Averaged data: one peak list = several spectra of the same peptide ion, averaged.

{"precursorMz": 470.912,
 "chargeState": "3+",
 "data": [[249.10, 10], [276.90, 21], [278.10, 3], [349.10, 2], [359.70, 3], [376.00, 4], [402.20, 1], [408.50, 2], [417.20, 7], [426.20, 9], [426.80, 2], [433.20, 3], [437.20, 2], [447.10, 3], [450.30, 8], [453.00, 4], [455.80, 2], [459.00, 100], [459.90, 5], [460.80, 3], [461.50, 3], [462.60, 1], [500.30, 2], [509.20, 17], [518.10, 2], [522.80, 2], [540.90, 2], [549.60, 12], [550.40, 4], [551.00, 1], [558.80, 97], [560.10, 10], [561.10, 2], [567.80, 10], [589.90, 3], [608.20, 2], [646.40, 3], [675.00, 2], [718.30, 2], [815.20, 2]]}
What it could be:
1. YIVALDQGTTSSR [0.99]
Formula: C60H99N17O22
Matched intensity: 51%
Bonds covered: 5 of 12
From protein: Glycerol kinase (glpK, P0A6F3)
Protein positions: 6-18
Marked peaks:
mz,ion
249.10,a2
276.90,b2
376.00,b3
426.20,y8++
447.10,b4
509.20,y10-H2O++
518.10,y10++
558.80,y11-H2O++
560.10,b5
561.10,b5 iso1
567.80,y11++
608.20,y6

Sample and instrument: Species of origin: Escherichia coli. The peptide ions were fragmented by CID. Fragment m/z values are accurate only to about 0.5.